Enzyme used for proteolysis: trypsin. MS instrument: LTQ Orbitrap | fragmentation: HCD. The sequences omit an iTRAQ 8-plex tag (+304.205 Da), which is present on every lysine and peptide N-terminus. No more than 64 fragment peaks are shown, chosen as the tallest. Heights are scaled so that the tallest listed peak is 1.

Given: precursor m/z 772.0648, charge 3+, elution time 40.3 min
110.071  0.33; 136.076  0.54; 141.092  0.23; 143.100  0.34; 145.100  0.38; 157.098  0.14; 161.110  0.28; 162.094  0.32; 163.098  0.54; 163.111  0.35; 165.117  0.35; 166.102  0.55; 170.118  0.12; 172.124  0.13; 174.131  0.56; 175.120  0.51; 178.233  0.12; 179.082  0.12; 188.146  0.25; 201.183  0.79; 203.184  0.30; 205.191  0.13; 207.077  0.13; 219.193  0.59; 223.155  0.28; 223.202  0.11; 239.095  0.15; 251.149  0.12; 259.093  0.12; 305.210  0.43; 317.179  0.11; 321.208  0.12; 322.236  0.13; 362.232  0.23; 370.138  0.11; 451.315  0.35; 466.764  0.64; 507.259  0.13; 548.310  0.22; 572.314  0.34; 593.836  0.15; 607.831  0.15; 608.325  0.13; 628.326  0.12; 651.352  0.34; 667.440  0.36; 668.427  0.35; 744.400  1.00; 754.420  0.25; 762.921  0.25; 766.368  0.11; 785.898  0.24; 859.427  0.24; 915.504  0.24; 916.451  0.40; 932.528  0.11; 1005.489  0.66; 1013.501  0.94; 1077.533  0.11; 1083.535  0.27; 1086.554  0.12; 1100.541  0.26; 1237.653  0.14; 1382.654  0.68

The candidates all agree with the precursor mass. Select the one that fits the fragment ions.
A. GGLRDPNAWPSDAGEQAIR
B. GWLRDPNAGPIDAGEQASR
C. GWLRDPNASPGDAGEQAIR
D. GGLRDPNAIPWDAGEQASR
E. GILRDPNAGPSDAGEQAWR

Choice C, GWLRDPNASPGDAGEQAIR. Matched b and y fragment ions: 5 for A, 9 for B, 16 for C, 2 for D and 2 for E.

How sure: 0.99
Ions assigned: y1 (175.12); b1 (362.23); b5(2+) (466.76); y10(2+) (507.26); b2 (548.31); b7(2+) (572.31); b8(2+) (607.83); b9(2+) (651.35); y7 (744.40); b12(2+) (785.90); y8 (859.43); b5-17 (915.50); y9 (916.45); b5 (932.53); b17-17(2+) (1005.49); y10 (1013.50); y11 (1100.54); y14 (1382.65)